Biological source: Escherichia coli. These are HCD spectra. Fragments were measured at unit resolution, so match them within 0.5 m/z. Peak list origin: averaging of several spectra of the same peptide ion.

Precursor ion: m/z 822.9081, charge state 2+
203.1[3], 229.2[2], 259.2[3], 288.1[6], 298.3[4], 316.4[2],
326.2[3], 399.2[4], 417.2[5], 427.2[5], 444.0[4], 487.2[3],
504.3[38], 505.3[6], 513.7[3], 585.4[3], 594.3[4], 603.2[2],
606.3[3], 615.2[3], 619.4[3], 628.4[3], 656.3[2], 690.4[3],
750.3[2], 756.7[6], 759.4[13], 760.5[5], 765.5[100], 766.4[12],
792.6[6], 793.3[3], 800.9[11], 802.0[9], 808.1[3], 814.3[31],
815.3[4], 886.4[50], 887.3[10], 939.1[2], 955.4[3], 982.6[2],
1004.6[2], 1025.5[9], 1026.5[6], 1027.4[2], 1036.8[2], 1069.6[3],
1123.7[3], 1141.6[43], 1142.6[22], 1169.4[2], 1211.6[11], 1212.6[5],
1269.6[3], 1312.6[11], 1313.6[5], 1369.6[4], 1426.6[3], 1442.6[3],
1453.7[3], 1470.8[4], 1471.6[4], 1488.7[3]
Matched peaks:
504.3 y4
690.4 y6
886.4 y8
765.5 y13++
203.1 b2
417.2 b4
603.2 b5
759.4 b6
955.4 b8
1026.5 b9
1141.6 b10
1369.6 b12
1470.8 b13
259.2 y2-NH3
487.2 y4-NH3
1025.5 y9-NH3
1211.6 y10-NH3
1312.6 y11-NH3
298.3 b3-H2O
399.2 b4-H2O
585.4 b5-H2O
1123.7 b10-H2O
1453.7 b13-NH3
288.1 a3
814.3 p-H2O++
505.3 y4 iso1
760.5 b6 iso1
887.3 y8 iso1
1027.4 b9 iso1
1142.6 b10 iso1
1212.6 y10-NH3 iso1
1313.6 y11-NH3 iso1
1471.6 b13 iso1
Candidates:
1) DSITWRPVADNNTR | 99%
Mods: none; Molecular formula: C69H109N23O24; Bonds covered: 10 of 13